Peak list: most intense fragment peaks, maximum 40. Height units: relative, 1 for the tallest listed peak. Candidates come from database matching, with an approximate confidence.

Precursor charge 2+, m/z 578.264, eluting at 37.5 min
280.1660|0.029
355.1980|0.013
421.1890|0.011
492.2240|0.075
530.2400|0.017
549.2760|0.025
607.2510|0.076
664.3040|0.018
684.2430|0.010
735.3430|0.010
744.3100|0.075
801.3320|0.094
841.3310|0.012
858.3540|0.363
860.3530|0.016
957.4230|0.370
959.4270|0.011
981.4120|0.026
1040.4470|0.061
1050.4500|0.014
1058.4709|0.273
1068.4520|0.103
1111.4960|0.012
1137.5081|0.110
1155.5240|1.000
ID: PTVGGHDAMDR
Assignment confidence: confident
Modified residues: none
Formula: C46H74N16O17S
Share of listed intensity explained: 87%
Bond coverage: 9 of 10
Cleavage: one end was not made by the enzyme
Peak labels: prec 1155.52 | y9 957.42 | y8 858.35 | y10 1058.47 | y7 801.33 | y5 607.25 | y6 744.31 | y4 492.22 | b3-H2O 280.17 | b10 981.41 | b6 549.28 | b7 664.30 | b4 355.20 | y8-NH3 841.33 | y3 421.19 | b8 735.34

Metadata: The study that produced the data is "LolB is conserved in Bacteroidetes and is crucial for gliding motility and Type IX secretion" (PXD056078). The material is from Flavobacterium johnsoniae. The digesting enzyme was trypsin. Data acquired on timsTOF Pro.